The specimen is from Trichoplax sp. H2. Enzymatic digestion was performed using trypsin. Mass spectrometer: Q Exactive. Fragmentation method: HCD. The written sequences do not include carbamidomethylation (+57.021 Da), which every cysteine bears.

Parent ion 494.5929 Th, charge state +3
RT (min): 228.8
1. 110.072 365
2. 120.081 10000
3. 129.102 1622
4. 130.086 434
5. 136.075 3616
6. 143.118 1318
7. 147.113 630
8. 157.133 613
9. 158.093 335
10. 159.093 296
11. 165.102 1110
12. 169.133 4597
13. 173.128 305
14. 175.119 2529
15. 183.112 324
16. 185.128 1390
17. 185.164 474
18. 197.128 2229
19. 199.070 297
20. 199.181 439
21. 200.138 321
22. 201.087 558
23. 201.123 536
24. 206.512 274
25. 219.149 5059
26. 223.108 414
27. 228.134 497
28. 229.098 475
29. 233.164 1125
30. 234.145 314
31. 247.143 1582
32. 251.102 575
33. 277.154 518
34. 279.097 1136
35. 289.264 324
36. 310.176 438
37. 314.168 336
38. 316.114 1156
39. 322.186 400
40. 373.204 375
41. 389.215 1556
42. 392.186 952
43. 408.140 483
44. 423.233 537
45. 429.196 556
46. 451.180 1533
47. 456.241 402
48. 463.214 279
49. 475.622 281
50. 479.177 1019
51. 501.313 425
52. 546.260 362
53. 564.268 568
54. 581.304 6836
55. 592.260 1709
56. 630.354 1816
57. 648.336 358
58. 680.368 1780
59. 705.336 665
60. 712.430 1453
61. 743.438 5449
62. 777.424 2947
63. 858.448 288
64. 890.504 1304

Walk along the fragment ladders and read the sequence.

At charge 3+, a precursor m/z of 494.5929 gives a neutral mass of 1480.757 Da.

y series, reading in from the C-terminus, initial value water plus a proton (19.018):
y1 175.119: +156.101 = R
y2 322.186: +147.067 = F
y3 423.233: +101.047 = T
y5 581.304: +158.071 = maybe A + S, or G + T; order not shown
y6 680.368: +99.064 = V
y7 777.424: +97.056 = P
y8 890.504: +113.080 = L/I
The whole peptide (MH+) lies 591.26 above the last y ion, matching a gap, not read here

From the N-terminus, the b series, with one proton (1.007) as its origin:
b2 185.128: +184.121 = maybe A + L/I; order not shown
b3 314.168: +129.040 = E
b4 429.196: +115.028 = D
b5 592.260: +163.064 = Y
b6 705.336: +113.076 = L/I

From these steps alone: [184.121 Da]EDYLPV[158.071 Da]TFR. L = Leu or Ile.

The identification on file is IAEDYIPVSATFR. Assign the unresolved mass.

184.121: IA, 184.121 by calculation
158.071: SA, 158.069 by calculation
Total: 1480.756 Da calculated, 1480.757 Da from the precursor.

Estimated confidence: almost certain
Marked peaks: {"y1 +R": 175.12, "y2 +F": 322.19, "y3 +T": 423.23, "y5 +SA": 581.30, "y6 +V": 680.37, "y7 +P": 777.42, "y7++": 389.22, "y8 +I": 890.50, "b2 +IA": 185.13, "b3 +E": 314.17, "b4 +D": 429.20, "b5 +Y": 592.26, "b6 +I": 705.34, "y1-NH3": 158.09, "y5-NH3": 564.27, "a2": 157.13, "int PV-CO": 169.13, "int PV": 197.13, "int AE": 201.09, "int DY-CO": 251.10, "int YI": 277.15, "int DY": 279.10, "int AED": 316.11, "int EDY": 408.14, "int PVSAT": 456.24, "int AEDY": 479.18, "F immonium": 120.08, "Y immonium": 136.08}